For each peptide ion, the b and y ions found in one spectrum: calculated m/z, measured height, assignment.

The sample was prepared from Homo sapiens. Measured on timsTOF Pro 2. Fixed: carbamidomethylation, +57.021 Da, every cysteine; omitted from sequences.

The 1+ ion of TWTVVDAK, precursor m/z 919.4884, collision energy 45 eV
288.134 (60) b2
389.182 (100) b3
432.245 (86) y4
488.250 (92) b4
587.319 (64) b5
702.346 (85) b6

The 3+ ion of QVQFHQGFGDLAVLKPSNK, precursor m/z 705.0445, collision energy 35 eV
343.713 (17) y6²⁺
356.193 (37) b3
393.248 (16) y7²⁺
428.766 (55) y8²⁺
445.241 (100) y4
485.308 (41) y9²⁺
503.261 (39) b4
572.762 (41) b10²⁺
573.336 (16) y5
629.304 (47) b11²⁺
640.320 (18) b5
644.867 (43) y12²⁺
664.823 (37) b12²⁺
673.377 (16) y13²⁺
686.420 (50) y6
714.357 (27) b13²⁺
737.407 (8) y14²⁺
768.379 (17) b6
785.488 (29) y7
825.400 (18) b7
856.525 (33) y8
926.989 (31) b17²⁺
943.500 (33) y17²⁺
969.609 (16) y9
972.469 (14) b8
993.034 (39) y18²⁺
1141.658 (23) y11
1144.517 (20) b10
1328.638 (23) b12

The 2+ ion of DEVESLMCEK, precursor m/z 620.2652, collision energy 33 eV
344.145 (100) b3
436.186 (86) y3
680.311 (66) y5
767.343 (72) y6
896.385 (74) y7
995.454 (67) y8